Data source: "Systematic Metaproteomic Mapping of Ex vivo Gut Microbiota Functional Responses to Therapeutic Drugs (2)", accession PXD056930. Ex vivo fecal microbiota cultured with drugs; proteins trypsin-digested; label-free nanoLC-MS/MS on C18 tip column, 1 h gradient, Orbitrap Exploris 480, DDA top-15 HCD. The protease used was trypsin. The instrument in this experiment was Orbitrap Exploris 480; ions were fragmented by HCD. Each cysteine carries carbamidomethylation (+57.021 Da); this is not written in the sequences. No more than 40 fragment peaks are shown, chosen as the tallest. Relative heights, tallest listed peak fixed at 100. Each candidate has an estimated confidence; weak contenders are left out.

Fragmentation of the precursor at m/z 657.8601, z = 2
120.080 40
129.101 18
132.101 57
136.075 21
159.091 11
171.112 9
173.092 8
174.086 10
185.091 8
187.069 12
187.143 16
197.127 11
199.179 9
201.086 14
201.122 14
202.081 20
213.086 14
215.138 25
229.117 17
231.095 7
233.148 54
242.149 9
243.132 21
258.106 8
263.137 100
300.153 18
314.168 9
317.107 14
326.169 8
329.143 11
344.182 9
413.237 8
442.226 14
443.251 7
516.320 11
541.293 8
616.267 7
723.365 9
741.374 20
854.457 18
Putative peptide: EGIIQEALVETI (almost certain)
Modified residues: none; Monoisotopic mass: 1313.7078 Da; Matched intensity: 40%; Order not shown by the fragments: E1-G2, E6-A7, V9-E10
Ion assignments:
132.101: y1+
187.069: b2+
215.138: y2-H2O+
233.148: y2+
300.153: b3+
314.168: internal EAL
329.143: internal QEA
344.182: y3-H2O+
413.237: b4+
442.226: internal IQEA
443.251: y4-H2O+
541.293: b5+
723.365: b7-H2O+
741.374: b7+
854.457: b8+